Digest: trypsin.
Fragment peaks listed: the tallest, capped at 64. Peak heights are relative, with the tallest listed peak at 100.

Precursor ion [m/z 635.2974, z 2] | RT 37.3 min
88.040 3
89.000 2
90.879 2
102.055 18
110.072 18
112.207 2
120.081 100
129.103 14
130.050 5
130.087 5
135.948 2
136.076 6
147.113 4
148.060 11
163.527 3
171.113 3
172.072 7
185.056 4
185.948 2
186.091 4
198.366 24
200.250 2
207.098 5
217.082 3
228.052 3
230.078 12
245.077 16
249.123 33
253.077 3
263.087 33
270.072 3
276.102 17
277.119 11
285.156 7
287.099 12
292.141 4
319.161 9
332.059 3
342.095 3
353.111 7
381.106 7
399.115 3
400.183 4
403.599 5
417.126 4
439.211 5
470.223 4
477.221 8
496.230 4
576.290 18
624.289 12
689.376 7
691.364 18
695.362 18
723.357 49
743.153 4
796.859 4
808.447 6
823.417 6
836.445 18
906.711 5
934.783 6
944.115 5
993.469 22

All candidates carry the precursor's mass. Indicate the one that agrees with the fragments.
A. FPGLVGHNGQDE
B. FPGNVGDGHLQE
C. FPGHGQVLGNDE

C, sequence FPGHGQVLGNDE.

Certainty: 99%
Annotated peaks: 148.06 = y1, 263.09 = y2, 439.21 = b4, 496.23 = b5, 624.29 = b6, 723.36 = b7, 836.45 = b8, 130.05 = y1-H2O, 245.08 = y2-H2O, 417.13 = y4-NH3, 695.36 = a7, 808.45 = a8, 171.11 = LG internal, 172.07 = GN internal, 230.08 = ND internal, 285.16 = GQV internal, 287.10 = GND internal, 292.14 = PGH internal, 400.18 = LGND internal, 477.22 = PGHGQ internal, 576.29 = PGHGQV internal, 88.04 = imm(D), 102.06 = imm(E), 110.07 = imm(H), 120.08 = imm(F)